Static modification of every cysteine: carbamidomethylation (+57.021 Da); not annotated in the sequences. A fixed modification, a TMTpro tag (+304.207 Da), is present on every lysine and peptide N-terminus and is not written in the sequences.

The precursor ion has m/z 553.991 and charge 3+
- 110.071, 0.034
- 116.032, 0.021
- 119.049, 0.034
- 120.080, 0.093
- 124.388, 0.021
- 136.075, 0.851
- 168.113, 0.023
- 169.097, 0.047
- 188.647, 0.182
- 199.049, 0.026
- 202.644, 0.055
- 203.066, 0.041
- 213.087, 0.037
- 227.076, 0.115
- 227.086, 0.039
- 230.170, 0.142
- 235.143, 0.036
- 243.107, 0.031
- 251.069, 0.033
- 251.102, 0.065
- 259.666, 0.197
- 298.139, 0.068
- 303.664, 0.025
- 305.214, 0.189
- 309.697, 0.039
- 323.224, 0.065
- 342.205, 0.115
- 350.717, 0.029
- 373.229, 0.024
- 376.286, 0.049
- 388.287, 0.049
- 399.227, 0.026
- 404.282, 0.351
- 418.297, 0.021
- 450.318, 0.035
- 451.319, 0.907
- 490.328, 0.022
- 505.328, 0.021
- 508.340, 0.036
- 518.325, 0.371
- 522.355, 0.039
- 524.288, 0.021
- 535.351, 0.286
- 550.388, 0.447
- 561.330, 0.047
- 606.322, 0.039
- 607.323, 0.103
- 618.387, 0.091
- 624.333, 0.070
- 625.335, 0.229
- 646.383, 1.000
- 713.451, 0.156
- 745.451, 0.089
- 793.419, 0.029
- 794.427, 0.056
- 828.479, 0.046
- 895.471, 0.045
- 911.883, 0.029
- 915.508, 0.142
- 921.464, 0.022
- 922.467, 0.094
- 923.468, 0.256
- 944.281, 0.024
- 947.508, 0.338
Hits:
1. VNQVSDYVK (very strong)
Modifications: only the fixed ones | Bonds covered: 8 of 8 | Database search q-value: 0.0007 | Measured neutral mass: 1658.951 Da
Fragment matches:
- 110.071, 0.034 <?>
- 116.032, 0.021 <?>
- 119.049, 0.034 <?>
- 120.080, 0.093 <?>
- 124.388, 0.021 <?>
- 136.075, 0.851 <immonium Y>
- 168.113, 0.023 <?>
- 169.097, 0.047 <?>
- 188.647, 0.182 <?>
- 199.049, 0.026 <?>
- 202.644, 0.055 <?>
- 203.066, 0.041 <int. SD>
- 213.087, 0.037 <?>
- 227.076, 0.115 <?>
- 227.086, 0.039 <?>
- 230.170, 0.142 <?>
- 235.143, 0.036 <?>
- 243.107, 0.031 <int. NQ>
- 251.069, 0.033 <?>
- 251.102, 0.065 <?>
- 259.666, 0.197 <?>
- 298.139, 0.068 <?>
- 303.664, 0.025 <?>
- 305.214, 0.189 <intact tag>
- 309.697, 0.039 <?>
- 323.224, 0.065 <?>
- 342.205, 0.115 <?>
- 350.717, 0.029 <?>
- 373.229, 0.024 <?>
- 376.286, 0.049 <a1>
- 388.287, 0.049 <?>
- 399.227, 0.026 <?>
- 404.282, 0.351 <b1>
- 418.297, 0.021 <?>
- 450.318, 0.035 <?>
- 451.319, 0.907 <y1>
- 490.328, 0.022 <a2>
- 505.328, 0.021 <?>
- 508.340, 0.036 <?>
- 518.325, 0.371 <b2>
- 522.355, 0.039 <?>
- 524.288, 0.021 <?>
- 535.351, 0.286 <?>
- 550.388, 0.447 <y2>
- 561.330, 0.047 <?>
- 606.322, 0.039 <?>
- 607.323, 0.103 <?>
- 618.387, 0.091 <a3>
- 624.333, 0.070 <?>
- 625.335, 0.229 <?>
- 646.383, 1.000 <b3>
- 713.451, 0.156 <y3>
- 745.451, 0.089 <b4>
- 793.419, 0.029 <?>
- 794.427, 0.056 <?>
- 828.479, 0.046 <y4>
- 895.471, 0.045 <?>
- 911.883, 0.029 <?>
- 915.508, 0.142 <y5>
- 921.464, 0.022 <?>
- 922.467, 0.094 <?>
- 923.468, 0.256 <?>
- 944.281, 0.024 <?>
- 947.508, 0.338 <b6>

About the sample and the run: Enzyme: trypsin. MS/MS acquired on Orbitrap Exploris 480. Charge deconvolution was applied to those fragments whose charge was readable.